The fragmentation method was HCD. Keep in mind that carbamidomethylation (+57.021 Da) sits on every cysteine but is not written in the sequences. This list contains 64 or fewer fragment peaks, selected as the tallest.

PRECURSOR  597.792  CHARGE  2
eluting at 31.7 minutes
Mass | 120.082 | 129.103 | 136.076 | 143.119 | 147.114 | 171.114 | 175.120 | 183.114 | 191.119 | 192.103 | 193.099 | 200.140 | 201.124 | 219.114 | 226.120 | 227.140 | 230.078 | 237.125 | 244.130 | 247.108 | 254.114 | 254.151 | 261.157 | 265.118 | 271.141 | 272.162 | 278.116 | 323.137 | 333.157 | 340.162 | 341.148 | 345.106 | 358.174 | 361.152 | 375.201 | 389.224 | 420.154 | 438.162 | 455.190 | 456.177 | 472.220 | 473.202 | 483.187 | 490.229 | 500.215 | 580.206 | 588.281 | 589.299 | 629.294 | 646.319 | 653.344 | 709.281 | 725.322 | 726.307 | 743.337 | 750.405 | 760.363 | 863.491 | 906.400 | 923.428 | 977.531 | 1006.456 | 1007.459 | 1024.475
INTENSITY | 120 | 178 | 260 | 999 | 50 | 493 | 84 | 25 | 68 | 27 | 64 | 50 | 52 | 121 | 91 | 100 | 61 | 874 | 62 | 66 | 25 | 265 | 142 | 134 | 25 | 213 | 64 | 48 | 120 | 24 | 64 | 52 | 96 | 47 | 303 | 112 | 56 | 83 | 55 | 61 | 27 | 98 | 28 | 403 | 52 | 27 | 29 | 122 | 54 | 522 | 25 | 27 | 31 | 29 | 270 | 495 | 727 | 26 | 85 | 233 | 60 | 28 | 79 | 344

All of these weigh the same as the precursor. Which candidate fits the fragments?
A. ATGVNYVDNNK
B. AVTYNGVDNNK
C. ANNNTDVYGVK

The answer is B, AVTYNGVDNNK.

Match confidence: very high, 99%
Peak annotations: 129.103: y1-H2O; 136.076: imm. Y; 143.119: a2; 147.114: y1; 171.114: b2; 183.114: VT-H2O internal; 201.124: VT internal; 230.078: DN internal; 237.125: TY-CO internal; 244.130: y2-NH3; 247.108: TY-H2O internal; 254.151: b3-H2O; 261.157: y2; 265.118: TY internal; 271.141: NGV internal; 272.162: b3; 278.116: YN internal; 358.174: y3-NH3; 375.201: y3; 472.220: y4-H2O; 473.202: y4-NH3; 490.229: y4; 588.281: b6-H2O; 589.299: y5; 629.294: y6-NH3; 646.319: y6; 743.337: y7-NH3; 760.363: y7; 906.400: y8-NH3; 923.428: y8; 1006.456: y9-H2O; 1024.475: y9